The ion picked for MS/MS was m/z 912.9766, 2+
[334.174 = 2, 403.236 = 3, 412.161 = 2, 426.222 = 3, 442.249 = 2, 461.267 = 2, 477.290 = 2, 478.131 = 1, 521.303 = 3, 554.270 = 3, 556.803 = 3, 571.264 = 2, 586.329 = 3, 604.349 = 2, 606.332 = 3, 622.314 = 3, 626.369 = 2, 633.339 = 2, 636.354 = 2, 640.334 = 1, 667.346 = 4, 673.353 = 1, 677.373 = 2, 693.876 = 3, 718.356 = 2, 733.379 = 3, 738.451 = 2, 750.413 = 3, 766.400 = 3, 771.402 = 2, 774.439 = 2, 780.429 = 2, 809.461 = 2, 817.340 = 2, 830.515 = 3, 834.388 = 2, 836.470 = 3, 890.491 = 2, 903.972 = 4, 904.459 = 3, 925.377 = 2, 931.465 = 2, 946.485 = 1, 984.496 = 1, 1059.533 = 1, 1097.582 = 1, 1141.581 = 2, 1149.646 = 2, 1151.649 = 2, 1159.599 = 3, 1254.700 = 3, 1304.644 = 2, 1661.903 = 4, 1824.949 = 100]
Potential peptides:
1. YYLNLVLIDEEERR: 90%
Modifications: none
Calculated monoisotopic mass: 1823.9418 Da
Explained intensity: 59%
Backbone bonds with an ion: 5 of 13
Protein: Vacuolar protein sorting-associated protein 26B (Vps26b, Q8C0E2)
Residues: 270-283
Protein's organism: Mus musculus
Order taken from the database: Y2-N4, L7-D9, E10-R14
Peak assignments: precursor+ (1824.949), b5+ (667.346), y13+ (1661.903), precursor-H2O++ (903.972), b6+ (766.400), b4+ (554.270), precursor-NH3++ (904.459), y10++ (636.354), y3-H2O+ (442.249), y5+ (718.356), y9-NH3+ (1141.581), y8+ (1059.533)

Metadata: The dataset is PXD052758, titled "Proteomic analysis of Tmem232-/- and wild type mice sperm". Sample organism: Mus musculus. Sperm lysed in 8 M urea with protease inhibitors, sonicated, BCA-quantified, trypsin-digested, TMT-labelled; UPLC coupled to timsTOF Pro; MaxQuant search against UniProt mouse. The sample: material: sperm from caudal epididymis; time: 8 weeks old; multiplexed genotypes: Tmem232 knockout and wild type. Digested with trypsin. The mass spectrometer used for acquisition was timsTOF Pro. Where isotope peaks gave a fragment's charge, it was converted to its singly charged m/z.